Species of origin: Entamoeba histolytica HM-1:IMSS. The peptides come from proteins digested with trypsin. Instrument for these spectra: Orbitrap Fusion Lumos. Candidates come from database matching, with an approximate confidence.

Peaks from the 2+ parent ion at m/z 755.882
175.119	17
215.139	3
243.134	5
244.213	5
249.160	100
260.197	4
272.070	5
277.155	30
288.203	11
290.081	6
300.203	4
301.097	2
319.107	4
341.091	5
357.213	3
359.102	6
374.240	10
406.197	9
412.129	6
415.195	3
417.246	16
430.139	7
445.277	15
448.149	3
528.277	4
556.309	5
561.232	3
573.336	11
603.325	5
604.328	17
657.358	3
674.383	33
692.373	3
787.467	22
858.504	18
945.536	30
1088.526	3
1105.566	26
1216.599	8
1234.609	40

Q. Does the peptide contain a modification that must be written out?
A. Yes, list carbamidomethylation on C4.

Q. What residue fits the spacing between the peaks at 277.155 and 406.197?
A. The gap equals 129.042 and corresponds to glutamate (E), which has a residue mass of 129.043.

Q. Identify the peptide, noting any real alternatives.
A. YIEC[+57.0215]SALTQANLK, 99%

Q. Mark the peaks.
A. y2 at 260.197, y3 at 374.240, y4 at 445.277, y5 at 573.336, y6 at 674.383, y7 at 787.467, y8 at 858.504, y9 at 945.536, y10 at 1105.566, y11 at 1234.609, b2 at 277.155, b3 at 406.197, y3-NH3 at 357.213, y5-NH3 at 556.309, y6-NH3 at 657.358, y11-H2O at 1216.599, a2 at 249.160, int(LT) at 215.139, int(IE) at 243.134, int(EC[+57.0215]-H2O) at 272.070, int(EC[+57.0215]) at 290.081, int(C[+57.0215]SA-H2O) at 301.097, int(C[+57.0215]SA) at 319.107, int(TQAN) at 415.195, int(EC[+57.0215]SA) at 448.149

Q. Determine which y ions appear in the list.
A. y2, y3, y4, y5, y6, y7, y8, y9, y10 and y11.

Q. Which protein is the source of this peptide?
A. Rho-related protein racG (RACG, O76321), residues 154 to 166.

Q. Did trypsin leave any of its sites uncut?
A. Zero missed sites.

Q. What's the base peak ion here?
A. m/z 249.160 corresponds to a2, i.e. the first 2 residues (YI), charge 1+, minus CO.